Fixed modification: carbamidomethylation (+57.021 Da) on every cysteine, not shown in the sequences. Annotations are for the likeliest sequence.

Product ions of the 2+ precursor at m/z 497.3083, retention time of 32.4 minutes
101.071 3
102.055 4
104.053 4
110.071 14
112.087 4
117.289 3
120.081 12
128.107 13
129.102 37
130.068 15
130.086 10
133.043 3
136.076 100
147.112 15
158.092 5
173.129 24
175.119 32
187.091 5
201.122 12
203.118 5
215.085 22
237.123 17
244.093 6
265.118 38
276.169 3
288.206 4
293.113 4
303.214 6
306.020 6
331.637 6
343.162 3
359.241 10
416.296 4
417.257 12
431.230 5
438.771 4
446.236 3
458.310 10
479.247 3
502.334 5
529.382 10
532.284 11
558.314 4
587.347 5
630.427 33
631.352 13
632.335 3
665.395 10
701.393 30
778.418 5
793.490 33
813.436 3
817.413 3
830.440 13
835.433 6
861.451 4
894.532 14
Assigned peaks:
147.112	y1
303.214	y2
416.296	y3
529.382	y4
630.427	y5
793.490	y6
894.532	y7
201.122	b2
129.102	y1-H2O
130.086	y1-NH3
438.771	y7-H2O(2+)
173.129	a2
479.247	internal TYTL
112.087	imm. R-NH3
136.076	imm. Y
Best candidate: VTYTLLRK, probability 99%
Modified residues: none
Formula: C46H80N12O12
Monoisotopic mass: 992.6019 Da
Intensity explained: 45%
Bond coverage: 7 of 7
Protein match: Electrogenic sodium bicarbonate cotransporter 1 (SLC4A4, Q9Y6R1)

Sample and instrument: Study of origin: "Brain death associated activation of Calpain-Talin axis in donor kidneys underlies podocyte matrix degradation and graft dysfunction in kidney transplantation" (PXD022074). Organism(s): Homo sapiens. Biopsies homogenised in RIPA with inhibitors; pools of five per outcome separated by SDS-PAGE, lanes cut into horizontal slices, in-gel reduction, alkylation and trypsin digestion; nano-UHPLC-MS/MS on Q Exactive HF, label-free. Recorded for this sample: run type: fraction series; material: kidney cortex biopsy, pooled; fraction: gel slice 06. The peptides result from digestion with trypsin. Instrument for these spectra: Q Exactive HF.